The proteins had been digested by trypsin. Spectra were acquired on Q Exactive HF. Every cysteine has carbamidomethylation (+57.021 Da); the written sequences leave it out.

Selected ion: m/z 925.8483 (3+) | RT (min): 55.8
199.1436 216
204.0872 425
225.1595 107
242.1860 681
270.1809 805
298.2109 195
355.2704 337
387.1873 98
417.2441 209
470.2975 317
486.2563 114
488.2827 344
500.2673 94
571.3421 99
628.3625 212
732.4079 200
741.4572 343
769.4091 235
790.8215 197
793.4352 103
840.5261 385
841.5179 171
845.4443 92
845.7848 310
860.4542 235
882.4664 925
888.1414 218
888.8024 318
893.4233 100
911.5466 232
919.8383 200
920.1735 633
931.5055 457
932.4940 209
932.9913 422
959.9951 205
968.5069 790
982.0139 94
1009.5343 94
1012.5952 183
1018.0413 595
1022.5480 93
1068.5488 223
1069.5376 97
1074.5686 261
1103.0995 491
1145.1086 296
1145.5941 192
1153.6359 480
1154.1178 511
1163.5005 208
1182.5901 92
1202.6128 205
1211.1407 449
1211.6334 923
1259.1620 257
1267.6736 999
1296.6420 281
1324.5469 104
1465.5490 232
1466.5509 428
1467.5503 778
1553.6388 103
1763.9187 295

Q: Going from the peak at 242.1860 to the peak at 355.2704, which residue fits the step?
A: Measured gap 113.0844 versus residue mass 113.0841: a match to leucine or isoleucine (L/I).

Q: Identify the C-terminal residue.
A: Lysine, written K.

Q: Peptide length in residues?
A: It has 26 residues.

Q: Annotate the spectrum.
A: y24^2+ at 1267.6736; y16^2+ at 882.4664; y23^2+ M+1 at 1211.6334; int. GLV at 270.1809; y18^2+ at 968.5069; b2 at 242.1860; precursor-NH3^3+ at 920.1735; y19^2+ at 1018.0413; y21^2+ at 1103.0995; y22^2+ at 1153.6359; y9 at 931.5055; y23^2+ at 1211.1407; y17^2+ at 932.9913; b8 at 840.5261; y5 at 488.2827; b7 at 741.4572; b3 at 355.2704; b4 at 470.2975; y22-NH3^2+ at 1145.1086; y16 at 1763.9187; y12 at 1296.6420; y20^2+ at 1074.5686; y24-NH3^2+ at 1259.1620; y8 at 860.4542; y14^2+ at 769.4091; b9 at 911.5466; y10 at 1068.5488; b6 at 628.3625; y4 at 417.2441; y23-NH3^2+ at 1202.6128; y18-NH3^2+ at 959.9951; y7 at 732.4079; precursor-H2O^3+ at 919.8383; b10 at 1012.5952; b2-NH3 at 225.1595; b5 at 571.3421; int. LDTG at 387.1873; y19-NH3^2+ at 1009.5343; b19^2+ at 1022.5480; y11 at 1182.5901

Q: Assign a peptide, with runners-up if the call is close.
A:
- IKLDTGLVATPEKLNNHAQMIANGVK (confidence 99%)

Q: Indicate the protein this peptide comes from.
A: Apolipophorins (100120378, A0A7M7G5E8), residues 1385 to 1410.

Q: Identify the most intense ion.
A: The peak at m/z 1267.6736 is y24^2+: the last 24 residues (LDTGLVATPEKLNNHAQMIANGVK), charge 2+.

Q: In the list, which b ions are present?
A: b2, b3, b4, b5, b6, b7, b8, b9, b10 and b19.